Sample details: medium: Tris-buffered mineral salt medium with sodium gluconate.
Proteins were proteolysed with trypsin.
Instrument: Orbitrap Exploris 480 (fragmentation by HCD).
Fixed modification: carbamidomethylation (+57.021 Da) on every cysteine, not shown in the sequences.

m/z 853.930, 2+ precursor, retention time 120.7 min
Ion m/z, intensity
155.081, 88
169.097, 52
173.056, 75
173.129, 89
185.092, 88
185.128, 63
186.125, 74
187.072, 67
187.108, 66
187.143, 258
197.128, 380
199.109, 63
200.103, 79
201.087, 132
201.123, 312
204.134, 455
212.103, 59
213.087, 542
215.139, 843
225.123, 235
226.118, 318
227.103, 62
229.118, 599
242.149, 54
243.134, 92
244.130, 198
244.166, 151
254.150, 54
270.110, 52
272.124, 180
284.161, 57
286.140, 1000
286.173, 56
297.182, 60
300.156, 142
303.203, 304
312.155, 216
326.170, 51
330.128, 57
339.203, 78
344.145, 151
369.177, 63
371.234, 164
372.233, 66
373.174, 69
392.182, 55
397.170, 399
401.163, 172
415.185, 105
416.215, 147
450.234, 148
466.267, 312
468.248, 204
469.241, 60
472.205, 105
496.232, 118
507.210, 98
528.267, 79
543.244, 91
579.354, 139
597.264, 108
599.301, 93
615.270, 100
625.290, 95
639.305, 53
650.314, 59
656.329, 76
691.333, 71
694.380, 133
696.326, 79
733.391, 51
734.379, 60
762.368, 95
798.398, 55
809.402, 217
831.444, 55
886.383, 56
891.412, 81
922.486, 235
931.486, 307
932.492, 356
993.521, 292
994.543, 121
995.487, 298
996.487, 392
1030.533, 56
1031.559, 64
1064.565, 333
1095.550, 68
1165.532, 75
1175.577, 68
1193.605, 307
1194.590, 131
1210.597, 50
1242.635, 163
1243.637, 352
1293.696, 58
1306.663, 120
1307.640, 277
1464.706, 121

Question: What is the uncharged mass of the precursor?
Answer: The calculation (m/z − 1.00728) × 2 returns 1705.845 Da.

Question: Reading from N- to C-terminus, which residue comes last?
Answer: It is lysine (K).

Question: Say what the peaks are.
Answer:
  286.140 internal LN[Deamidated]G
  215.139 a2
  204.134 y2
  397.170 b4-H2O
  1064.565 y10
  466.267 y4
  1193.605 y11
  303.203 y3
  995.487 b10-H2O
  993.521 y9
  225.123 b2-H2O
  922.486 y8
  809.402 y7
  272.124 internal N[Deamidated]GV
  344.145 internal LDD
  300.156 internal VEA
  579.354 y5
  694.380 y6
  1464.706 y14
  496.232 b5-H2O
  415.185 b4
  507.210 internal DDLY
  625.290 b6-H2O
  243.134 b2
  696.326 b7-H2O
  186.125 y2-H2O
  1175.577 y11-H2O
  187.108 y2-NH3
  286.173 y3-NH3
  392.182 internal DLY

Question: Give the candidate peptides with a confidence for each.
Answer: ELN[Deamidated]GVEAALDDLYVGK (prob. 98%)

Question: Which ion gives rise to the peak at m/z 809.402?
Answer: m/z 809.402 is due to y7, that is, the last 7 residues (DDLYVGK), charge 1+.

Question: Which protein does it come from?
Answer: prephenate dehydrogenase (tyrA, Q1LQH2), residues 134 to 149.